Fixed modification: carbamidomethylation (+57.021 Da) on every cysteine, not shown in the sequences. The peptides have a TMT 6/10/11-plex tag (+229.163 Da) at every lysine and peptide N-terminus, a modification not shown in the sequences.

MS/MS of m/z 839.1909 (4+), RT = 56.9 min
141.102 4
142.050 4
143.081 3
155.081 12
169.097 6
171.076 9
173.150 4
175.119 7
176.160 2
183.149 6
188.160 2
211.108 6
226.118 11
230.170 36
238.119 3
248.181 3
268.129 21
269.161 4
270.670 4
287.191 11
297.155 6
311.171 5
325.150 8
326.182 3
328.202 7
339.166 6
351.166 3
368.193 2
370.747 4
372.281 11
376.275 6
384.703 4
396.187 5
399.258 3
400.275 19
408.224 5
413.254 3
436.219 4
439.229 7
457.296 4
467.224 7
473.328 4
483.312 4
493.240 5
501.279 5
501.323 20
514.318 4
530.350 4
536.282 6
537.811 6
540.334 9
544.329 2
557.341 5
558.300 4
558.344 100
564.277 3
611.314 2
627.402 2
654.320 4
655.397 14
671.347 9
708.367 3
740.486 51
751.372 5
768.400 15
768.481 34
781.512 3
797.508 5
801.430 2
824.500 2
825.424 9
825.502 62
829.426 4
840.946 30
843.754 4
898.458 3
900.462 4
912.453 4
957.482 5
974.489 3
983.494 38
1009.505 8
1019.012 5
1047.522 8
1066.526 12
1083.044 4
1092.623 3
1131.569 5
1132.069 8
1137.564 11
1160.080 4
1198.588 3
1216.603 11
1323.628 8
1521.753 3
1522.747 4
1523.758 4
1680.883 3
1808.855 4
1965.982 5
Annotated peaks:
| m/z | ion |
|---|---|
| 175.119 | y1 +R |
| 501.279 | y5 |
| 558.300 | y6 +G |
| 671.347 | y7 +P(ox) |
| 768.400 | y8 +P |
| 384.703 | y8++ |
| 825.424 | y9 +G |
| 912.453 | y10 +S |
| 1009.505 | y11 +P |
| 1066.526 | y12 +G |
| 1137.564 | y13 +A |
| 1323.628 | y15 +GE |
| 1680.883 | y16 +K |
| 840.946 | y16++ |
| 898.458 | y17++ +D |
| 1965.982 | y19 +P(ox)G |
| 983.494 | y19++ |
| 1019.012 | y20++ +A |
| 1047.522 | y21++ +G |
| 1083.044 | y22++ +A |
| 1131.569 | y23++ +P |
| 1160.080 | y24++ +G |
| 1216.603 | y25++ +P(ox) |
| 843.754 | y26+++ +P |
| 900.462 | y28+++ +IG |
| 287.191 | b1 +G |
| 400.275 | b2 +L |
| 501.323 | b3 +T |
| 558.344 | b4 +G |
| 655.397 | b5 +P |
| 768.481 | b6 +I |
| 825.502 | b7 +G |
| 1092.623 | b10 +PP(ox)G |
| 654.320 | y7-NH3 |
| 751.372 | y8-NH3 |
| 974.489 | y19-H2O++ |
| 483.312 | b3-H2O |
| 540.334 | b4-H2O |
| 372.281 | a2 |
| 473.328 | a3 |
| 530.350 | a4 |
| 627.402 | a5 |
| 740.486 | a6 |
| 797.508 | a7 |
| 141.102 | internal-PA-CO |
| 143.081 | internal-P(ox)G-CO |
| 155.081 | internal-GP |
| 169.097 | internal-PA |
| 171.076 | internal-P(ox)G |
| 211.108 | internal-PP(ox) |
| 226.118 | internal-GPA |
| 268.129 | internal-GPP(ox) |
| 297.155 | internal-PAGA |
| 325.150 | internal-GPP(ox)G |
| 339.166 | internal-P(ox)GPA |
| 396.187 | internal-P(ox)GPAG |
| 436.219 | internal-PP(ox)GPA |
| 467.224 | internal-P(ox)GPAGA |
| 493.240 | internal-PP(ox)GPAG |
| 544.329 | internal-KGE |
| 829.426 | internal-P(ox)GDKGE |
| 230.170 | intact tag |
| 1132.069 | y23++ isotope |
Match: GLTGPIGPP(ox)GPAGAP(ox)GDKGEAGPSGPP(ox)GPTGAR - 75%
Neutral mass: 3352.734 Da

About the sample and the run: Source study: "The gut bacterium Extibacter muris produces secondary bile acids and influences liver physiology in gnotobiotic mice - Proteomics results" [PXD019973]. The sample derives from Mus musculus. Experimental condition: material: liver. The proteins underwent trypsin digestion. Note that the instrument was Q Exactive HF.